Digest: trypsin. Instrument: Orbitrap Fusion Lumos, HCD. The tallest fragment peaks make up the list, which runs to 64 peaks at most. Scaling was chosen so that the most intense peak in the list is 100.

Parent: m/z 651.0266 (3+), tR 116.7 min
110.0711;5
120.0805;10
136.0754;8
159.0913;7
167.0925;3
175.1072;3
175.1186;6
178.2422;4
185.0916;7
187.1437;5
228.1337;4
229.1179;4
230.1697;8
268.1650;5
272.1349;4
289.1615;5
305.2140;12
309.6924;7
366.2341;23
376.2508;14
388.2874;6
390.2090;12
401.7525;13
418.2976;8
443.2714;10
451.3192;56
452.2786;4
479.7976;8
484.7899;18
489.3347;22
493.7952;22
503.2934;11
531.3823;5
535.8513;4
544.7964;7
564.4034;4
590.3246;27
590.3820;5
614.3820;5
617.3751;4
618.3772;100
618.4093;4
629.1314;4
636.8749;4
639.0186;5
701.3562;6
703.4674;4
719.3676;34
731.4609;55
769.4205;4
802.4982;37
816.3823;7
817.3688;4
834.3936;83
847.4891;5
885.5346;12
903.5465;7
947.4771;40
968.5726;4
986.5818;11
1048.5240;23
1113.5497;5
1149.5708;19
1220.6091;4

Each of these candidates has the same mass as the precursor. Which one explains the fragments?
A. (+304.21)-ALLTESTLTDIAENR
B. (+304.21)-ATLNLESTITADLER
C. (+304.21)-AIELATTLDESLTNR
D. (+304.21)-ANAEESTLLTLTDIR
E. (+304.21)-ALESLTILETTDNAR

C: (+304.21)-AIELATTLDESLTNR.

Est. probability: 99%
Interpreted peaks:
175.1186 → y1
229.1179 → internal LD
272.1349 → y2-17
289.1615 → y2
305.2140 → cleaved tag
376.2508 → b1
390.2090 → y3
489.3347 → b2
503.2934 → y4
590.3246 → y5
590.3820 → a3
618.3772 → b3
701.3562 → y6-18
703.4674 → a4
719.3676 → y6
731.4609 → b4
802.4982 → b5
816.3823 → y7-18
817.3688 → y7-17
834.3936 → y7
885.5346 → b6-18
903.5465 → b6
947.4771 → y8
986.5818 → b7-18
1048.5240 → y9
1149.5708 → y10
1220.6091 → y11